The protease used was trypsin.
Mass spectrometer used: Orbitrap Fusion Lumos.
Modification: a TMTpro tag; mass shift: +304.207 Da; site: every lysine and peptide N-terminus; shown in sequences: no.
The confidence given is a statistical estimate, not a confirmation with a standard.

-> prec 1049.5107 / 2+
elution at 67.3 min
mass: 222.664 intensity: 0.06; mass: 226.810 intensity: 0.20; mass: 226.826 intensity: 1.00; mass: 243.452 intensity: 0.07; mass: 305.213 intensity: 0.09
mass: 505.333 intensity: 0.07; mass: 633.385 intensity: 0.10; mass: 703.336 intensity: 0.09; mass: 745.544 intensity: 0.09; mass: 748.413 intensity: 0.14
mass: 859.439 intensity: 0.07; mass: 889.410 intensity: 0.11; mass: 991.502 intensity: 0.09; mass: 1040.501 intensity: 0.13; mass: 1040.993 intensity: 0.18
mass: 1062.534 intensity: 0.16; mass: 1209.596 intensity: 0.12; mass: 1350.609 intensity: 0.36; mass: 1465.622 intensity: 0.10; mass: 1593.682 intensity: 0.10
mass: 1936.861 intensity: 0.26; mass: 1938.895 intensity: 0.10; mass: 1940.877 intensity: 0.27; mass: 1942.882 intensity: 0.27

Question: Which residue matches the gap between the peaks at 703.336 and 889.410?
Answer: Peak-to-peak difference 186.074; matches tryptophan (W), residue mass 186.079.

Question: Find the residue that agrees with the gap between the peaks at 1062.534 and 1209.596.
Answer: The gap amounts to 147.062; the matching residue is phenylalanine (F) at residue mass 147.068.

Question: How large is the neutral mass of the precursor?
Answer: 2097.007 Da, where the mass equals 2 times (m/z − 1.00728).

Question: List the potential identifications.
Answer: SIQDNEAFWAEQAER
P(correct): 0.99

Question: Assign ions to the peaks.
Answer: y6 703.34, y7 889.41, y11 1350.61, y12 1465.62, y13 1593.68, b2 505.33, b3 633.39, b4 748.41, b6 991.50, b7 1062.53, b8 1209.60, precursor-H2O²⁺ 1040.50, precursor-NH3²⁺ 1040.99, cleaved tag 305.21

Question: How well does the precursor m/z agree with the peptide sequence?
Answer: From the calculated m/z, 1049.5117, an error of -0.9 ppm follows.

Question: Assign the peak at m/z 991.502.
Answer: That peak, m/z 991.502, is b6: the first 6 residues (SIQDNE), charge 1+.

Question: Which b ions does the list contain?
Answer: b2, b3, b4, b6, b7 and b8.

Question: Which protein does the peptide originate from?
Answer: Acetyl-coenzyme A synthetase (acsA, Q6MNF1), residues 30 to 44.